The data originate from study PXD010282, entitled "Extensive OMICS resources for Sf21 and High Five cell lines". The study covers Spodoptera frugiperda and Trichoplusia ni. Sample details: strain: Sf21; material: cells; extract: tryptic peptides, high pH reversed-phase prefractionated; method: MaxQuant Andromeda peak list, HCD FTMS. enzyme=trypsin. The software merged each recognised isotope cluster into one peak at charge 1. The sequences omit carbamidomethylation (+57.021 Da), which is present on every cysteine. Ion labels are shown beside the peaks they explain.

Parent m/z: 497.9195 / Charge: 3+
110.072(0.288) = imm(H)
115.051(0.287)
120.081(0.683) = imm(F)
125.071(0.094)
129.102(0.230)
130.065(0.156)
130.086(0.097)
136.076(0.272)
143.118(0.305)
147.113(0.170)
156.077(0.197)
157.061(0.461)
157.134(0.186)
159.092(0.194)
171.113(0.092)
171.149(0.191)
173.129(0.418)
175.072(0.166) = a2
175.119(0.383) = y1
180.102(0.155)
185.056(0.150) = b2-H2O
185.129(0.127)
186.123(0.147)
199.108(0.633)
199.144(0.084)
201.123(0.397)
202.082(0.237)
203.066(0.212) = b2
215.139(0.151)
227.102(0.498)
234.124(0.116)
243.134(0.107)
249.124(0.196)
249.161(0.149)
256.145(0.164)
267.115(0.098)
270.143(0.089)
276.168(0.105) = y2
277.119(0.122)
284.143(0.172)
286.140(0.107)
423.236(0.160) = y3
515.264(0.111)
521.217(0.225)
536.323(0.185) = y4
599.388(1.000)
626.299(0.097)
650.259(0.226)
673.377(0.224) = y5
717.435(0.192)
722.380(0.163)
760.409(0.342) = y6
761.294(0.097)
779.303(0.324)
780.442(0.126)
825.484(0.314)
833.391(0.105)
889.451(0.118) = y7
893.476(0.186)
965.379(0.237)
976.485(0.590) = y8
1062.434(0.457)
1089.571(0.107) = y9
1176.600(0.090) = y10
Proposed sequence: SDLSLSESHLFTR
Chance of being right: 0.99
PTMs: none | Chemical formula: C64H102N18O23 | Share of listed intensity explained: 26% | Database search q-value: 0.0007 | Order not shown by the fragments: S1-D2